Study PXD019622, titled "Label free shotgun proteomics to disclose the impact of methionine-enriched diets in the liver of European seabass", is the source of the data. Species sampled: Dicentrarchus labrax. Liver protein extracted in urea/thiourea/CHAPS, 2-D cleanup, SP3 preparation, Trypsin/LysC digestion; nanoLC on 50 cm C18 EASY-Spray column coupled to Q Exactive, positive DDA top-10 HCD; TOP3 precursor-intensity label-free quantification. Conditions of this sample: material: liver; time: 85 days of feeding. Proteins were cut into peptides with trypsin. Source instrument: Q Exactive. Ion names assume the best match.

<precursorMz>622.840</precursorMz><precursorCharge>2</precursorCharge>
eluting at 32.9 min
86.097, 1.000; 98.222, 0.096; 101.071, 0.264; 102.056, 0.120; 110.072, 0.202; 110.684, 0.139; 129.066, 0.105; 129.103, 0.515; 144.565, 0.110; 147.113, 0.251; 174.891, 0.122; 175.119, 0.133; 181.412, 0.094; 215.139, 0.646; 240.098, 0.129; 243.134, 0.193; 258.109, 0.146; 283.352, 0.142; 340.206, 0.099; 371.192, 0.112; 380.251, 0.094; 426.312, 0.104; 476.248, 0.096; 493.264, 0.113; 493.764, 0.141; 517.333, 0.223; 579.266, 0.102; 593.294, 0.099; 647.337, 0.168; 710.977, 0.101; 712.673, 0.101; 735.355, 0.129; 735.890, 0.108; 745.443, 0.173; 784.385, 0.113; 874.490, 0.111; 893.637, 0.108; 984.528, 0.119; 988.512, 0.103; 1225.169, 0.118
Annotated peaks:
- y1, 147.113
- y4, 517.333
- y6, 745.443
- y7, 874.490
- b2, 243.134
- b3, 371.192
- y1-H2O, 129.103
- y8-H2O, 984.528
- y8-NH3++, 493.264
- a2, 215.139
- internal-EQ-H2O, 240.098
- internal-EQ, 258.109
- imm(L/I), 86.097
- imm(Q), 101.071
- imm(E), 102.056
- y8-NH3++ M+1, 493.764
Rank 1: LEQEIDELKK
Probability: 0.99
Molecular formula: C54H93N13O20; Monoisotopic mass: 1243.6660 Da; Matched intensity: 60%